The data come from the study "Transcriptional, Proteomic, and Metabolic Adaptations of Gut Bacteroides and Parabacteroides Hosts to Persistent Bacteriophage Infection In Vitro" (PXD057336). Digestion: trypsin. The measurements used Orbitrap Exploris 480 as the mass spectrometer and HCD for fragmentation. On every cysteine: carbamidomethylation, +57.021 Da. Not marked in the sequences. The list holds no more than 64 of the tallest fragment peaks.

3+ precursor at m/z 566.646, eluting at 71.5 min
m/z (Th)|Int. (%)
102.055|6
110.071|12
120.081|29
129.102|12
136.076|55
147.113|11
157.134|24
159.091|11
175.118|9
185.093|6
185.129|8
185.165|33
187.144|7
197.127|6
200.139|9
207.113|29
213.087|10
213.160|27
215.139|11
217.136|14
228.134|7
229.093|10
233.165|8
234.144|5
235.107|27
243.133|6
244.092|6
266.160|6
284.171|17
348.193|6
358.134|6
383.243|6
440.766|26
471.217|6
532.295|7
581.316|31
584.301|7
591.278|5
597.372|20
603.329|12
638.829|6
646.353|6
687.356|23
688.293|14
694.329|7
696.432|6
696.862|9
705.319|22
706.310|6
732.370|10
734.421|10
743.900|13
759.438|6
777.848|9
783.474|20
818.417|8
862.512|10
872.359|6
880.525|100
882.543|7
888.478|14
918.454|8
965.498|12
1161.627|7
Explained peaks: 147.11: y1; 284.17: y2; 383.24: y3; 597.37: y5; 696.43: y6; 783.47: y7; 880.53: y8; 440.77: y8^2+; 235.11: b2; 348.19: b3; 591.28: b5; 705.32: b6; 129.10: y1-H2O; 266.16: y2-H2O; 862.51: y8-H2O; 688.29: b6-NH3; 207.11: a2; 157.13: internal-AL-CO; 185.09: internal-PS; 185.13: internal-AL; 185.17: internal-LV-CO; 187.14: internal-TL-CO; 197.13: internal-TL-H2O; 200.14: internal-NL-CO; 213.16: internal-LV; 215.14: internal-TL; 228.13: internal-NL; 229.09: internal-NN; 243.13: internal-LE; 244.09: internal-EN; 358.13: internal-ENN; 471.22: internal-LENN; 102.06: imm E; 110.07: imm H; 136.08: imm Y
Putative peptide: YALENNLPSVTLVHK
Chance of being right: 99%
Molecular formula: C77H124N20O23 | Calculated mass: 1696.9148 Da | Intensity explained: 65% | Order not fixed by the main ion series: Y1-A2, E4-N5, T11-L12